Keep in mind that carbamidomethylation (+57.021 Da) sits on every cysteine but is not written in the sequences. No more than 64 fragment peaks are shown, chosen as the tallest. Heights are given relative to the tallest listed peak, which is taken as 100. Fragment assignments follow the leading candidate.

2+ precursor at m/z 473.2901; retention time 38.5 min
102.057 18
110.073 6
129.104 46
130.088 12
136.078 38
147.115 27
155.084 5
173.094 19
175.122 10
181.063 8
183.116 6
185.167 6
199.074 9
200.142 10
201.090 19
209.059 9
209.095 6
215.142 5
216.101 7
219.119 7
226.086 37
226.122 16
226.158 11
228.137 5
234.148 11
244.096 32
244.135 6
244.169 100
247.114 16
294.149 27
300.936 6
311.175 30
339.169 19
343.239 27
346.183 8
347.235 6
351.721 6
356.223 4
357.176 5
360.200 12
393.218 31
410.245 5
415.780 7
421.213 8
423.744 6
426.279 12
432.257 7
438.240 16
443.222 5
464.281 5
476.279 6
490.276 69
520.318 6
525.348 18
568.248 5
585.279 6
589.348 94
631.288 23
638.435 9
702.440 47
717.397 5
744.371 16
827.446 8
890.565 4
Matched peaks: y1 +K 147.115; y2 +S 234.148; y3 +L 347.235; y4 +E 476.279; y6 +LL 702.440; y7²⁺ +K 415.780; b2 +DK 244.135; y1-H2O 129.104; y1-NH3 130.088; b2-H2O 226.122; prec-H2O²⁺ 464.281; LLE internal 356.223; immonium E 102.057
Assignment: DKLLELSK
How sure: 99%
Modified residues: none
Formula: C42H76N10O14
Monoisotopic mass: 944.5542 Da
Precursor mass error: +12.0 ppm
Share of listed intensity explained: 20%
Organism: Carnobacterium maltaromaticum

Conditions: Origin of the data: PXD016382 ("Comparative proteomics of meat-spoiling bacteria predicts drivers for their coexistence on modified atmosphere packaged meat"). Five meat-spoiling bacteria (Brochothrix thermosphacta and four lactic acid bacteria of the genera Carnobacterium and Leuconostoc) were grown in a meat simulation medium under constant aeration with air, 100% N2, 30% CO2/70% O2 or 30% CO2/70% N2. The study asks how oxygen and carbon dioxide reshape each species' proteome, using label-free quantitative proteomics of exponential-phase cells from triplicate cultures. Experimental condition: material: bacterial cells; medium: meat simulation medium; time: exponential growth phase. The digesting enzyme was trypsin. Peptides were fragmented with HCD and the spectra were recorded on Q Exactive HF-X.